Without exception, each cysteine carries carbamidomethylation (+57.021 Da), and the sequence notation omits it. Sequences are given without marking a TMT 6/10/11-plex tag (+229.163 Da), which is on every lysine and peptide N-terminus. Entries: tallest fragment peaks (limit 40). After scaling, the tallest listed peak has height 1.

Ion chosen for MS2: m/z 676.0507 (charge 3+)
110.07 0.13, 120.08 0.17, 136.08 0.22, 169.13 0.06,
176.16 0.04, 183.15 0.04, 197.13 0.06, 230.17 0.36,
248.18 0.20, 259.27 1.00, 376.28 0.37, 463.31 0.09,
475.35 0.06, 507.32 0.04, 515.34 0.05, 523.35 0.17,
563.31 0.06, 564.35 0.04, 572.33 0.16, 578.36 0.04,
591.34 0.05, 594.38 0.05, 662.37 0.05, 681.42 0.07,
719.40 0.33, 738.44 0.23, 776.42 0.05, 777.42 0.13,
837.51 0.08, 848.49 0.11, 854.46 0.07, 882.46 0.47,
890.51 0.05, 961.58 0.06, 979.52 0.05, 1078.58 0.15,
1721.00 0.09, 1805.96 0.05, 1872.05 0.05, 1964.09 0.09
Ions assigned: 376.28 (y(1)), 230.17 (tag ion), 136.08 (Y immonium), 120.08 (F immonium), 563.31 (b(3)), 475.35 (y(2)), 662.37 (b(4)), 776.42 (b(5))
First choice: EGFVNIPIMSYAVK
Assignment confidence: 90%
Chemical formula: C89[13C]8H154N18[15N]2O24S
Backbone bonds with an ion: 5 of 13
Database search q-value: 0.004
Protein: Delta-aminolevulinic acid dehydratase (hemB, P30950)
Position in protein: 182-195
Order taken from the database: E1-F3, I6-A12

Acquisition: Material from Bacillus subtilis PY79 was analysed. Conditions of this sample: strain: PY79; material: mature spores; extract: high pH reversed-phase peptide fraction; fraction: 7. Protein digestion was performed with trypsin. Spectrometer: Orbitrap Fusion.